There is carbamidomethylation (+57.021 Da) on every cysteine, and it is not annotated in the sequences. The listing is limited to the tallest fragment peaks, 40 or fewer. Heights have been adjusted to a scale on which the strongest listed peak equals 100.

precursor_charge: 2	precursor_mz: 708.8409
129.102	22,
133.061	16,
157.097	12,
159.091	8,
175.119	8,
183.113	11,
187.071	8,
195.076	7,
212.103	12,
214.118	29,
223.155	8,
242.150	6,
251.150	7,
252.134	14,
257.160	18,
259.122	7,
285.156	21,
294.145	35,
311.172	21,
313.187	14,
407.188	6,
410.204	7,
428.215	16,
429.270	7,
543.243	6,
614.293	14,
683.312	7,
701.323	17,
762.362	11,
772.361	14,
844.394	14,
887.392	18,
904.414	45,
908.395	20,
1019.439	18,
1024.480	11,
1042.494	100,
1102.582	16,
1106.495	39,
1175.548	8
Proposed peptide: GVGAIDPSKDWSAN (confidence 90%)
Mods: none
Chemical formula: C61H93N17O22
Monoisotopic mass: 1415.6681 Da
Precursor error: -0.6 ppm
Backbone bonds with an ion: 6 of 13
Source protein: Citrate synthase (g.23397, A0A1B6FW63)
Specificity: one end was not made by the enzyme
Residues the ladder does not order: G1-V2, P7-A13
Matched peaks:
129.102	22 "a2",
133.061	16 "y1",
157.097	12 "b2",
159.091	8 "immonium W",
175.119	8 "unknown",
183.113	11 "unknown",
187.071	8 "y2-NH3",
195.076	7 "unknown",
212.103	12 "unknown",
214.118	29 "b3",
223.155	8 "unknown",
242.150	6 "internal GAI",
251.150	7 "unknown",
252.134	14 "unknown",
257.160	18 "a4",
259.122	7 "unknown",
285.156	21 "b4",
294.145	35 "unknown",
311.172	21 "unknown",
313.187	14 "internal PSK",
407.188	6 "unknown",
410.204	7 "unknown",
428.215	16 "internal DPSK",
429.270	7 "unknown",
543.243	6 "unknown",
614.293	14 "internal PSKDW",
683.312	7 "unknown",
701.323	17 "internal PSKDWS",
762.362	11 "unknown",
772.361	14 "unknown",
844.394	14 "unknown",
887.392	18 "y8-NH3",
904.414	45 "y8",
908.395	20 "unknown",
1019.439	18 "y9",
1024.480	11 "unknown",
1042.494	100 "unknown",
1102.582	16 "unknown",
1106.495	39 "unknown",
1175.548	8 "unknown"

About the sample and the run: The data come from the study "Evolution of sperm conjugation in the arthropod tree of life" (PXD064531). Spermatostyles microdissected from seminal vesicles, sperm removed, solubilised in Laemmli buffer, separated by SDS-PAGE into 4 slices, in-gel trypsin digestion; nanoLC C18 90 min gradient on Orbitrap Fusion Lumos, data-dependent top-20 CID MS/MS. Conditions of this sample: organism: Cuerna striata; material: spermatostyles (pooled from several males); extract: SDS-PAGE gel slice, in-gel tryptic digest; fraction: gel slice 4. The protein sample was treated with trypsin for digestion. What were the spectra measured on? Orbitrap Fusion Lumos.